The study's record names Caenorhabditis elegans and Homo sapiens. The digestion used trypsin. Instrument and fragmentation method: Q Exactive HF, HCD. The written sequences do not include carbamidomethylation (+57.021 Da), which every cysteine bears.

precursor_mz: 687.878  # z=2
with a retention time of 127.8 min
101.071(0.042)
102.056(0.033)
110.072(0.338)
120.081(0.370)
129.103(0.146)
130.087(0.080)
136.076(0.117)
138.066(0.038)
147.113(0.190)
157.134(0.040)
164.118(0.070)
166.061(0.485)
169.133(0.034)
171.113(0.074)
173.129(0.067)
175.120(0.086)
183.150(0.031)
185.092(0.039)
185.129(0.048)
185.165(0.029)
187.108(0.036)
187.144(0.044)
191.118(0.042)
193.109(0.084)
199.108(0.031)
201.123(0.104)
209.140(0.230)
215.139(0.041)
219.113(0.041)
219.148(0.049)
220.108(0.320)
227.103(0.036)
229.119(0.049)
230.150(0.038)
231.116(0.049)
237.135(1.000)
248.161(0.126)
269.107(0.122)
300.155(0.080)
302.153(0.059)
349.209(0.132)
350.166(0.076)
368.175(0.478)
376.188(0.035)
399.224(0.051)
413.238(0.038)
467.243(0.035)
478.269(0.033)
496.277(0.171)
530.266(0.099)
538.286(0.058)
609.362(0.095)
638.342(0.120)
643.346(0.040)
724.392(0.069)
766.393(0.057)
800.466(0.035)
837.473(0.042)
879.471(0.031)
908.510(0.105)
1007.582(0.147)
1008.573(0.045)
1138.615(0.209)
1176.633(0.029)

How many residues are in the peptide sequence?
12 residues in total.

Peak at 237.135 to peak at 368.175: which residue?
Between the peaks lies a gap of 131.040, matching methionine (M), for which the residue mass is 131.040.

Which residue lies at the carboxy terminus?
Lysine (K)

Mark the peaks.
- 147.11: y1
- 248.16: y2
- 349.21: y3
- 496.28: y4
- 609.36: y5
- 724.39: y6
- 837.47: y7
- 908.51: y8
- 1007.58: y9
- 1138.62: y10
- 638.34: y11++
- 237.14: b2
- 368.18: b3
- 467.24: b4
- 538.29: b5
- 766.39: b7
- 879.47: b8
- 129.10: y1-H2O
- 130.09: y1-NH3
- 230.15: y2-H2O
- 478.27: y4-H2O
- 350.17: b3-H2O
- 209.14: a2
- 157.13: int(AI-CO)
- 171.11: int(VA)
- 185.13: int(AI)
- 201.12: int(ID-CO)
- 229.12: int(ID)
- 231.12: int(MV)
- 269.11: int(HM)
- 300.16: int(AID)
- 302.15: int(MVA)
- 376.19: int(DIF)
- 399.22: int(VAID)
- 413.24: int(AIDI)
- 110.07: imm H
- 120.08: imm F

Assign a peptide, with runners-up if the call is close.
VHMVAIDIFTTK - firm

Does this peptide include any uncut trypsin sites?
It has none.

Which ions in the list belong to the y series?
y1, y2, y3, y4, y5, y6, y7, y8, y9, y10 and y11.

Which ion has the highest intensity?
That peak, m/z 237.135, is b2: the first 2 residues (VH), charge 1+.